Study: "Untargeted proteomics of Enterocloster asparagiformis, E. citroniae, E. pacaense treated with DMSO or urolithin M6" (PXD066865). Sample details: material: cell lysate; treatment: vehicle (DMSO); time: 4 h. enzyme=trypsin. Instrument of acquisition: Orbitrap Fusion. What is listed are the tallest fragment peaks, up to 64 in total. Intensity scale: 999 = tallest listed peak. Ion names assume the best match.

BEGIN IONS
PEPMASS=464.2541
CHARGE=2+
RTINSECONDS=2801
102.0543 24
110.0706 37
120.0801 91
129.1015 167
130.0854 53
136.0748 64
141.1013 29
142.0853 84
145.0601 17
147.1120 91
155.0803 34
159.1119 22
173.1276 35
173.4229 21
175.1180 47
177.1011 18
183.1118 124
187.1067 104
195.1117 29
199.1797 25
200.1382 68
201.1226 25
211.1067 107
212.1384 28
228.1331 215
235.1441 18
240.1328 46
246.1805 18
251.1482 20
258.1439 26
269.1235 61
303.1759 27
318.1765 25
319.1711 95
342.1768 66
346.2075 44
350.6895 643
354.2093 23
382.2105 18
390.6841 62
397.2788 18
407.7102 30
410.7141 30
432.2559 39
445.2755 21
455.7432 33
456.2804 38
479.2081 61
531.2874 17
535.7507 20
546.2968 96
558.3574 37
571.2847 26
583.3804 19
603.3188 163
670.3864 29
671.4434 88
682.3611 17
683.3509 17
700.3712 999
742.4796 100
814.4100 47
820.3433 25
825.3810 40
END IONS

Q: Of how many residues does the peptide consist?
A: Residues: 9.

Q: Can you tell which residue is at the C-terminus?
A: R, that is, arginine.

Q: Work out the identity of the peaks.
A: y1 +R (175.1180); y3 +GS (319.1711); y4 +I (432.2559); y5 +N (546.2968); y6 +G (603.3188); y7 +P (700.3712); y7(2+) (350.6895); y8 +N (814.4100); y8(2+) (407.7102); b2 +IN (228.1331); b4 +PG (382.2105); y7-H2O (682.3611); y7-NH3 (683.3509); y7-NH3(2+) (342.1768); b2-NH3 (211.1067); a2 (200.1382); a4 (354.2093); p-NH3(2+) (455.7432); int. GS (145.0601); int. PG (155.0803); int. IGS-H2O (240.1328); int. IGS (258.1439); int. NPG (269.1235)

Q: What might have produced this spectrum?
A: INPGNIGSR [99%]

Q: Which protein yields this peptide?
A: 4-hydroxy-3-methylbut-2-en-1-yl diphosphate synthase (flavodoxin) (ispG, C0D0E8, [Clostridium] asparagiforme), residues 101 to 109.

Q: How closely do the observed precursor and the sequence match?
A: The deviation from the calculated m/z of 464.2540 is +0.3 ppm.

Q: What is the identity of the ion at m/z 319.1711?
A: m/z 319.1711 is assigned as y3, that is, the last 3 residues (GSR), charge 1+.